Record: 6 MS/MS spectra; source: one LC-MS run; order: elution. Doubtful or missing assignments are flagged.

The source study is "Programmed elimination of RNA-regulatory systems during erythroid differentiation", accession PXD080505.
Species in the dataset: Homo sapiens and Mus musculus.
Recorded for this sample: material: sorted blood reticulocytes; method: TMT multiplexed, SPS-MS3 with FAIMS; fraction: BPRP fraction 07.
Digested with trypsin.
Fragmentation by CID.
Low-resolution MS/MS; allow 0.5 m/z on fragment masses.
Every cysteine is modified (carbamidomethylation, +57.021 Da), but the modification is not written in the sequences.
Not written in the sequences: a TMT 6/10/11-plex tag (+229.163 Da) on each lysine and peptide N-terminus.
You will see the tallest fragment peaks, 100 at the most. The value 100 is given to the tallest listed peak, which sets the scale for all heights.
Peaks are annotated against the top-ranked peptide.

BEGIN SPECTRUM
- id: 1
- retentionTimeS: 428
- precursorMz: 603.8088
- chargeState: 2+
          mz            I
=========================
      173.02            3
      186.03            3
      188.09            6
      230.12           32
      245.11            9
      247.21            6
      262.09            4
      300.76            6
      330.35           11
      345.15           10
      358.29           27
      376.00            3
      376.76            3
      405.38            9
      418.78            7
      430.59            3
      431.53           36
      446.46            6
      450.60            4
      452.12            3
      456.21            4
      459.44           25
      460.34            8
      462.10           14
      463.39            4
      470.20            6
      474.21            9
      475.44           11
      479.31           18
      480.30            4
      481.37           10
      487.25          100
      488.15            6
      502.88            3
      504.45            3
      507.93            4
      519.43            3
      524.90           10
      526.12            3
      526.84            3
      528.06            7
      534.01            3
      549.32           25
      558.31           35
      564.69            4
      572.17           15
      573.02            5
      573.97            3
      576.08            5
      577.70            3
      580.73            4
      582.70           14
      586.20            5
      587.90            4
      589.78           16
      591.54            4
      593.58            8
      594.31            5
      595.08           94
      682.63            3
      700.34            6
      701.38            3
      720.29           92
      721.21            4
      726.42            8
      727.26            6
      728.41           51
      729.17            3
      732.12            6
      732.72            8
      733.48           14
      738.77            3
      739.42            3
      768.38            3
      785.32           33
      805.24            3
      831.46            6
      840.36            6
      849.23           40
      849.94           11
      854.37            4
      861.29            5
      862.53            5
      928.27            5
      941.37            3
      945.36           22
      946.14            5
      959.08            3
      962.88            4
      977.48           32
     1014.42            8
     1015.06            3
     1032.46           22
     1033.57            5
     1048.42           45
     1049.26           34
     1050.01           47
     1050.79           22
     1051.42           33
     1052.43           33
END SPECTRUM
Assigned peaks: 245.11 = y2-NH3 | 262.09 = y2 | 330.35 = a1 | 358.29 = b1 | 459.44 = a2 | 462.10 = y4-NH3 | 470.20 = b2-NH3 | 479.31 = y4 | 480.30 = y4 isotope | 487.25 = b2 | 488.15 = b2 isotope | 572.17 = a3 | 595.08 = p-H2O++ | 720.29 = y6 | 721.21 = y6 isotope | 728.41 = b4 | 768.38 = b5-NH3 | 785.32 = b5 | 849.23 = y7 | 945.36 = b6 | 1014.42 = b7-H2O | 1032.46 = b7 | 1033.57 = b7 isotope
Sequence: QELQGCSR (prob. 75%) or none of these (prob. 25%)

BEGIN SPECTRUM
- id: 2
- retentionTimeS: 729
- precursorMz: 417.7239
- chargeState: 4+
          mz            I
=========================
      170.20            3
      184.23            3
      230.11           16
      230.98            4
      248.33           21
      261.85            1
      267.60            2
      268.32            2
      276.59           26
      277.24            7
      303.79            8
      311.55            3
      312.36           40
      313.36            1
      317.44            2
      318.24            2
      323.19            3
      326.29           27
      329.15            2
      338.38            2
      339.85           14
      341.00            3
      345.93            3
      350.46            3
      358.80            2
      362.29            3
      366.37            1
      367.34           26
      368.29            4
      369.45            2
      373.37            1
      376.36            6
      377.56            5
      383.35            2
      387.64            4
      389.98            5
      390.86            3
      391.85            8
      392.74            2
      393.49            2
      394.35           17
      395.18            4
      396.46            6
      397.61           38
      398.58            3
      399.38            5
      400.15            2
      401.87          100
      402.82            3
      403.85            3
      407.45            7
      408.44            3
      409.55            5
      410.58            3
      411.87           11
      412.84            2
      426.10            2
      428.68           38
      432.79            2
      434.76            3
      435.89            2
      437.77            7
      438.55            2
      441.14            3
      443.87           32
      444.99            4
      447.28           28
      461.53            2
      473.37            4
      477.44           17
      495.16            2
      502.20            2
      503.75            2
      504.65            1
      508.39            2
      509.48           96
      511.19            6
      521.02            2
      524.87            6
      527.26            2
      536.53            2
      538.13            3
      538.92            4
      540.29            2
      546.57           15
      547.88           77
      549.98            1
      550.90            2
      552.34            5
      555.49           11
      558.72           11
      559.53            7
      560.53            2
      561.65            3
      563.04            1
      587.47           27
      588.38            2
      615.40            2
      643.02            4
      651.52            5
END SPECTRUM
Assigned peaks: no ion series assigned
Sequence: unassigned

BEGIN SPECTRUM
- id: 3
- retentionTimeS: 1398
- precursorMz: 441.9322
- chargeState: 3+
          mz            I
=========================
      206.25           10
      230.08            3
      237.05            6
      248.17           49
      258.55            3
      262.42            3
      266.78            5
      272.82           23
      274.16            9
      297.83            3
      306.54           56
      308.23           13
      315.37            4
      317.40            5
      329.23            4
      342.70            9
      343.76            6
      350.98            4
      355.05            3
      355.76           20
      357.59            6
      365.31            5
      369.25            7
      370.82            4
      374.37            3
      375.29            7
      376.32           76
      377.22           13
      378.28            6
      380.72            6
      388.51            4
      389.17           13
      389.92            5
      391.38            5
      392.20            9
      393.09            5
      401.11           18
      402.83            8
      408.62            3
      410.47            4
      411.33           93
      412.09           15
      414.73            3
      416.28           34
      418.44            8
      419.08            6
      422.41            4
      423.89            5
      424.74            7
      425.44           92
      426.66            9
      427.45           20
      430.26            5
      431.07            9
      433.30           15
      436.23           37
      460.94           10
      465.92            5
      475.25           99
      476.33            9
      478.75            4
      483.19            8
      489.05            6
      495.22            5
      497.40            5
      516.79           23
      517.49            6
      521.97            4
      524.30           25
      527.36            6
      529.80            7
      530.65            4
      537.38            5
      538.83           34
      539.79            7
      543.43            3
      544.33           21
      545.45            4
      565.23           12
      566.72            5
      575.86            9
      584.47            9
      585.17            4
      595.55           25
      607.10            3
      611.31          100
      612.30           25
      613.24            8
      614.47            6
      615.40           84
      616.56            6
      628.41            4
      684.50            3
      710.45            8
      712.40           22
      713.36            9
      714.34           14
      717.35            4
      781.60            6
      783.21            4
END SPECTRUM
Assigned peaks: 376.32 = y1 | 436.23 = p-H2O+++ | 475.25 = b6++ | 524.30 = b2 | 611.31 = b3 | 712.40 = b4
Sequence: FFSTVHK (prob. 35%) or TSFFHVK (prob. 20%) or none of these (prob. 45%)
More than one sequence is compatible with the scan.

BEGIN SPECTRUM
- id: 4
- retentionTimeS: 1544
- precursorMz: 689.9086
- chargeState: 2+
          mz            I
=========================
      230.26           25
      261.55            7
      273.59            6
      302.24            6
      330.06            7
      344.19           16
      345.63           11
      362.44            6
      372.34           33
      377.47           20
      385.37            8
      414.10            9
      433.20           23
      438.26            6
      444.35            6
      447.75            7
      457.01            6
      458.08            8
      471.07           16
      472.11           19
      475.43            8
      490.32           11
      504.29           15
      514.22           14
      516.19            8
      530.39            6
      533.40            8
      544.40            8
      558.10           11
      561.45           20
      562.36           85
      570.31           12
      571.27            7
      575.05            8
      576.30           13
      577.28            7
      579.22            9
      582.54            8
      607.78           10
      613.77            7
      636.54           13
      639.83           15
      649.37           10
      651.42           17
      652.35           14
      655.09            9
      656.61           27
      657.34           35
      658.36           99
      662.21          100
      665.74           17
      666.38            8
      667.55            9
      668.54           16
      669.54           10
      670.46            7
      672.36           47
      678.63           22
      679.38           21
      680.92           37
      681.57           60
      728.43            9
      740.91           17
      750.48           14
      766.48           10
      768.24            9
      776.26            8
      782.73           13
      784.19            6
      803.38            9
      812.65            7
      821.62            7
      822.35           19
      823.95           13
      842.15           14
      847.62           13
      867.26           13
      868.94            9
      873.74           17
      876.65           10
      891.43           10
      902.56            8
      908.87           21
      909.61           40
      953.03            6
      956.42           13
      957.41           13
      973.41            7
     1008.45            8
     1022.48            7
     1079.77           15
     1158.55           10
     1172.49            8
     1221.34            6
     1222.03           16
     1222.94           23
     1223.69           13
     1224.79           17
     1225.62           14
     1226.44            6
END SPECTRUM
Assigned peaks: no ion series assigned
Sequence: not identified

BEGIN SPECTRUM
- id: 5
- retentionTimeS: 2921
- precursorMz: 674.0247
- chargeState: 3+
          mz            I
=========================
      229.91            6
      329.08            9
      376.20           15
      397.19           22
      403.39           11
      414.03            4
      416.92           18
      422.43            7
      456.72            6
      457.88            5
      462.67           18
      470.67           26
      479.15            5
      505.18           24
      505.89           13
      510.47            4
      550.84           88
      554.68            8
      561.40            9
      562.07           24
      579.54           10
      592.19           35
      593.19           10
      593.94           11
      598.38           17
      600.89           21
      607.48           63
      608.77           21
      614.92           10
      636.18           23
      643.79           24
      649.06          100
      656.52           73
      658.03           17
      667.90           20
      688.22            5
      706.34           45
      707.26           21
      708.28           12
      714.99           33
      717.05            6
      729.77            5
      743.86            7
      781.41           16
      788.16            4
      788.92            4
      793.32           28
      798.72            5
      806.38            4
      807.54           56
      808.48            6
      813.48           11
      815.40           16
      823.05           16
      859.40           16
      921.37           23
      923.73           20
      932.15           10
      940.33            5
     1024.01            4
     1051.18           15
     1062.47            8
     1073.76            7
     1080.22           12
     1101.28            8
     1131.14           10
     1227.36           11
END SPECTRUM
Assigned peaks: 376.20 = y1 | 397.19 = b5++ | 470.67 = b6++ | 505.18 = y2 | 550.84 = b7++ | 554.68 = y13+++ | 592.19 = y3 | 593.19 = y3 isotope | 598.38 = b8-H2O++ | 607.48 = b8++ | 649.06 = y4 or b9-H2O++ | 656.52 = b4 | 658.03 = b9++ | 667.90 = p-H2O+++ | 688.22 = y5-H2O | 706.34 = y5 | 707.26 = y5 isotope | 714.99 = b11++ | 788.16 = y12++ | 793.32 = b5 | 807.54 = y6 | 808.48 = y6 isotope | 940.33 = b6 | 1062.47 = y8-H2O | 1227.36 = y9
Sequence: ESPLHFCLTGGSEK (prob. 99%)
Molecular formula: C83[13C]8H144N20[15N]2O27S | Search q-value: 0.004 | Protein: Rap guanine nucleotide exchange factor (GEF) 6 (Rapgef6, Q5NCJ1) | Order not fixed by the main ion series: P3-L4

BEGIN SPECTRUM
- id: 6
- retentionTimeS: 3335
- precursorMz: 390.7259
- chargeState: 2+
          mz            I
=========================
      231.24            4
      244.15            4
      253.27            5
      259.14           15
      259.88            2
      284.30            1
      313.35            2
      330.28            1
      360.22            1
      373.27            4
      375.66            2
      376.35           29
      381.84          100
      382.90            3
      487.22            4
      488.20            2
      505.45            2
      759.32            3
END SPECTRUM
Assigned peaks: no ion series assigned
Sequence: no peptide assigned